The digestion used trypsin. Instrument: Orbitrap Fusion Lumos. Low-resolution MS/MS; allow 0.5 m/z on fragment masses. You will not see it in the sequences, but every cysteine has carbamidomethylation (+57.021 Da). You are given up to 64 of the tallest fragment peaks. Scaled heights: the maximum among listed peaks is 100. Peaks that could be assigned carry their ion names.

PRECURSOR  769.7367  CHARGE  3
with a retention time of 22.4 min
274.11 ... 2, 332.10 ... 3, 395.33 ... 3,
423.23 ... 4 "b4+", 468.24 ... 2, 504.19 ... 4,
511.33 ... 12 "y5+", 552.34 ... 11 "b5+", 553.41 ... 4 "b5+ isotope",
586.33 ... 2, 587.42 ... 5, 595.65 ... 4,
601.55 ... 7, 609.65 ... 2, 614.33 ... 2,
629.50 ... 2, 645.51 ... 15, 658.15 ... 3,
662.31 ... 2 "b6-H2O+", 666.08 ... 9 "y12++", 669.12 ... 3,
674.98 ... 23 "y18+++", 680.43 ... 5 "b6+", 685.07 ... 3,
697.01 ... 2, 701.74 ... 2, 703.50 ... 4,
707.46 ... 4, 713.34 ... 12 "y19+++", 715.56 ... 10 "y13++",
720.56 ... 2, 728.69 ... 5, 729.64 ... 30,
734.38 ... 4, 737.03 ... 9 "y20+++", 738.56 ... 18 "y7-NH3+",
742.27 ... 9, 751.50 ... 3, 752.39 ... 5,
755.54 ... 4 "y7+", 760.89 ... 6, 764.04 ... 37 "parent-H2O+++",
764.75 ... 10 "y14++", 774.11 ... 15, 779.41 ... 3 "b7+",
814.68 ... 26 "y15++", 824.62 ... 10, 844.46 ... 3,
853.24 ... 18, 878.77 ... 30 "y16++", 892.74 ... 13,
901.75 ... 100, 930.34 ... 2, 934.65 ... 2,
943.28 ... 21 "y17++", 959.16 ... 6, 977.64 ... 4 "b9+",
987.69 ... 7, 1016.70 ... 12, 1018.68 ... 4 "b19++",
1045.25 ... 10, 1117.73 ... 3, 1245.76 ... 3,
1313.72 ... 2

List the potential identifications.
{"VADHEKVVVPNAHREDAPAPR": "very high, 99%"}